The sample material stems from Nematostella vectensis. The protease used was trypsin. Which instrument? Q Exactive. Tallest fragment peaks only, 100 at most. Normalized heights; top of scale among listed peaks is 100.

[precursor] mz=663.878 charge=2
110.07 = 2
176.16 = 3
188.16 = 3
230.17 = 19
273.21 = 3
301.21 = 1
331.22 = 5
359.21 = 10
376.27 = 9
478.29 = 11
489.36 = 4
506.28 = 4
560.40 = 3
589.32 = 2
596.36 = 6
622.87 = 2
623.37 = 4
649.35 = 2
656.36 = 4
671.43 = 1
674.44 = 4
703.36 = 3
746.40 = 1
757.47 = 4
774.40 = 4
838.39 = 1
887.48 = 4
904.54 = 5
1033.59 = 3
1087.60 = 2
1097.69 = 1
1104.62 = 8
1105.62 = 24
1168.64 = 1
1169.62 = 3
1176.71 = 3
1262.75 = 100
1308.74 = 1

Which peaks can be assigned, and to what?
mz,ion
376.27,y1
489.36,y2
560.40,y3
674.44,y4
359.21,b1
506.28,b2
838.39,b5
757.47,y5-CH4SO
904.54,y6-CH4SO
589.32,b3-CH4SO
703.36,b4-CH4SO
774.40,b5-CH4SO
887.48,b6-CH4SO
331.22,a1
478.29,a2
230.17,tag ion

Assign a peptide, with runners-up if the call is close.
(+229.16)-EFM(+15.99)NALK(+229.16)
Confidence: 99%

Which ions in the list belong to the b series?
b1, b2 and b5.

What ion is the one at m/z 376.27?
m/z 376.27 is due to y1, that is, the last residue (K), charge 1+.